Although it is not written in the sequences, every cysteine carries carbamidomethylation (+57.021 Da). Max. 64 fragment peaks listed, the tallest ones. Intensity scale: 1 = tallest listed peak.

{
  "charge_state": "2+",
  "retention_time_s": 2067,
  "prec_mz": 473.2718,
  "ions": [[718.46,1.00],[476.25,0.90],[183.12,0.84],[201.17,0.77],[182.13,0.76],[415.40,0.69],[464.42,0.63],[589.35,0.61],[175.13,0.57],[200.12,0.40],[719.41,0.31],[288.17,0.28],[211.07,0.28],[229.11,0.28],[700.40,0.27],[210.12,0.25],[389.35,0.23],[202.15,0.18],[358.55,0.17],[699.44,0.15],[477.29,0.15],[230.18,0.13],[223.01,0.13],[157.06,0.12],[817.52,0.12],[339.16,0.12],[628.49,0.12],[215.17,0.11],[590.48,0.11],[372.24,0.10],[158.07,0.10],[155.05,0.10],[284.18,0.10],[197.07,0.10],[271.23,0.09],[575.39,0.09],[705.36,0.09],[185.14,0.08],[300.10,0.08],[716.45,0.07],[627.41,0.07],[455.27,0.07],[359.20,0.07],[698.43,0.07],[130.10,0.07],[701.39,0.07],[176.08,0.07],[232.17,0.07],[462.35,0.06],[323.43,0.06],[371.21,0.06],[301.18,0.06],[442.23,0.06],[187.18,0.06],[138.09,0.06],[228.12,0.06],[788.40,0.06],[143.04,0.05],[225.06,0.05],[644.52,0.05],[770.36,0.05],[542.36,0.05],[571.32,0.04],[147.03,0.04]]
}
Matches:
#1 QVELSTIR [0.99]
Mods: none | Chemical formula: C40H72N12O14 | Precursor error: -0.1 ppm | Bonds covered: 7 of 7 | Organism: Mycolicibacterium smegmatis | Observed mass: 944.529 Da
Interpreted peaks: 718.46 -> y6; 476.25 -> y4; 464.42 -> p-H2O 2+; 589.35 -> y5; 175.13 -> y1; 200.12 -> a2; 719.41 -> y6 13C; 288.17 -> y2; 211.07 -> b2-NH3; 700.40 -> y6-H2O; 210.12 -> b2-H2O; 389.35 -> y3; 477.29 -> y4 13C; 157.06 -> y1-H2O; 817.52 -> y7; 339.16 -> b3-H2O; 590.48 -> y5 13C; 372.24 -> y3-NH3; 271.23 -> y2-NH3; 371.21 -> y3-H2O; 442.23 -> a4; 228.12 -> b2; 571.32 -> y5-H2O

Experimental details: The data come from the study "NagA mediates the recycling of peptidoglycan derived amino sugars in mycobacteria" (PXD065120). This sample is of Mycolicibacterium smegmatis origin. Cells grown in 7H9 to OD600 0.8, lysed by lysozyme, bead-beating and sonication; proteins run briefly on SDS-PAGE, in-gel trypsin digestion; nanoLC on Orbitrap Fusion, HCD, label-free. Sample details: material: whole cells; medium: Middlebrook 7H9; time: mid-exponential phase (OD600 0.8); genotype: nagA deletion mutant. Proteins were subjected to digestion with trypsin. Spectra were acquired on Orbitrap Fusion. Fragments were measured at unit resolution, so match them within 0.5 m/z.